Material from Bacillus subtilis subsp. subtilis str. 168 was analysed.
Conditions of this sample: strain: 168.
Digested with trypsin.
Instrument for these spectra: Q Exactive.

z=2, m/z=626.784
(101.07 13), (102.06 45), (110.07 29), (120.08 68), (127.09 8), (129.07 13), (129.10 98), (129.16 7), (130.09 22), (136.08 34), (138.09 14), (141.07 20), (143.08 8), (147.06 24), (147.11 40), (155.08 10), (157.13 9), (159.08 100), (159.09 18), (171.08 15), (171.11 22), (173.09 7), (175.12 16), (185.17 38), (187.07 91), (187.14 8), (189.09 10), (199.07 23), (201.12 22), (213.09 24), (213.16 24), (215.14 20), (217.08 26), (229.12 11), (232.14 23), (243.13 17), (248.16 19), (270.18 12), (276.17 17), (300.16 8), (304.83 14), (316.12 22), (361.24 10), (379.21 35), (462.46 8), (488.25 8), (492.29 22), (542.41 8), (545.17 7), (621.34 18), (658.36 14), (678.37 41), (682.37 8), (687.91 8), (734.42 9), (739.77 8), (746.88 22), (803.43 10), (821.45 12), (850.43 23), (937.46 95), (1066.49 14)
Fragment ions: 175.12 = y_1; 232.14 = y_2; 379.21 = y_3; 492.29 = y_4; 678.37 = y_5; 850.43 = y_7; 937.46 = y_8; 1066.49 = y_9; 187.07 = b_2; 316.12 = b_3; 159.08 = a_2; 102.06 = Imm-E; 120.08 = Imm-F; 159.09 = Imm-W
Peptide matches:
  DAESGDWLFGR - 99%
Share of listed intensity explained: 42%
From protein: Uncharacterized protein YqjN (yqjN, P54551)
Species: Bacillus subtilis
Neutral mass: 1251.553 Da